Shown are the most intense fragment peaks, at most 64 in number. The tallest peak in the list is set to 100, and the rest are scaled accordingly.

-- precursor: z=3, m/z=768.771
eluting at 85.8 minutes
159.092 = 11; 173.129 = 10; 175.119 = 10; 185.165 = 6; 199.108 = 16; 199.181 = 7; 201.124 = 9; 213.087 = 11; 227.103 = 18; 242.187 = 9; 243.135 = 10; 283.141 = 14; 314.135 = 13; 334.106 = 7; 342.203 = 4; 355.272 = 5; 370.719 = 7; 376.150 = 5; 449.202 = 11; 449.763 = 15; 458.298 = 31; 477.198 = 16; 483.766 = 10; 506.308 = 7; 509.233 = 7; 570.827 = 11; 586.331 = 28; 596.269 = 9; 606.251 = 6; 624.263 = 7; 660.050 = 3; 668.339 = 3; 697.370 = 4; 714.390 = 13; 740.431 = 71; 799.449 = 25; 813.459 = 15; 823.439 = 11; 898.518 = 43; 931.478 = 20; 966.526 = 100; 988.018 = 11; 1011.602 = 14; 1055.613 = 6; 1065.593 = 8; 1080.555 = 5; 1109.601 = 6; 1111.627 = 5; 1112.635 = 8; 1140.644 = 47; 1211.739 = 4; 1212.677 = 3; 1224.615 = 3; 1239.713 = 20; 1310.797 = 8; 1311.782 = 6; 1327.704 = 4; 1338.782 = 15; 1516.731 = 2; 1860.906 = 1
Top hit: GRILIMDVIEVVPEPGQPLTK, probable
Explained intensity: 61%
Backbone bonds with an ion: 8 of 20
From protein: Cleavage and polyadenylation specificity factor subunit 1 (Cpsf1, Q9EPU4)
Protein positions: 1135-1155
Species: Mus musculus
Order taken from the database: G1-D7, P13-E14, P15-Q17, P18-K21
Labelled peaks:
966.53,y9
740.43,y7
1140.64,b10
898.52,b8
458.30,y4
799.45,b7
1239.71,b11
227.10,internal PE
199.11,internal PE-CO
449.76,b8(2+)
1338.78,b12
283.14,internal PGQ
1011.60,b9
570.83,b10(2+)
483.77,y9(2+)
243.14,internal IE
1065.59,y10
506.31,b9(2+)
509.23,internal PEPGQ
370.72,y7(2+)
342.20,internal VIE

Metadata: The sample comes from Mus musculus. Sample conditions: material: nuclear extract; extract: GFP-trap immunoprecipitate. Cleaved with trypsin. These are HCD spectra acquired on Q Exactive HF-X.